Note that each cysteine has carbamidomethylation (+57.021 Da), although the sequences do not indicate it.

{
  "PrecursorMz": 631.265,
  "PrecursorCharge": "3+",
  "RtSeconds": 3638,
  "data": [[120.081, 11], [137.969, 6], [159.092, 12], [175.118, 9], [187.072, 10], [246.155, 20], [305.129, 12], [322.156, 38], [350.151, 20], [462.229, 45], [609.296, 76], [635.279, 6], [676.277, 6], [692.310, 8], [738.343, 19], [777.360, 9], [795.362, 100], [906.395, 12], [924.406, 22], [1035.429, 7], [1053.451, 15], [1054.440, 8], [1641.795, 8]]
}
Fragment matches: 175.118 y1 +R, 246.155 y2 +A, 462.229 y4 +SE, 609.296 y5 +F, 738.343 y6 +E, 795.362 y7 +G, 924.406 y8 +E, 1053.451 y9 +E, 350.151 b2 +WY, 635.279 b5 +VGE, 692.310 b6 +G, 777.360 y7-H2O, 906.395 y8-H2O, 1035.429 y9-H2O, 322.156 a2, 187.072 int(GE), 120.081 imm F, 159.092 imm W
Suggested sequence: WYVGEGM[Oxidation]EEGEFSEAR (99%)
PTMs: oxidation on M7; Monoisotopic mass: 1890.7730 Da; Intensity explained: 92%; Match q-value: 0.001; Observed mass: 1890.773 Da

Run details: Organism: Rattus norvegicus. The protein sample was treated with trypsin for digestion. Mass spectrometer: Orbitrap Exploris 480. Fragmentation method: HCD.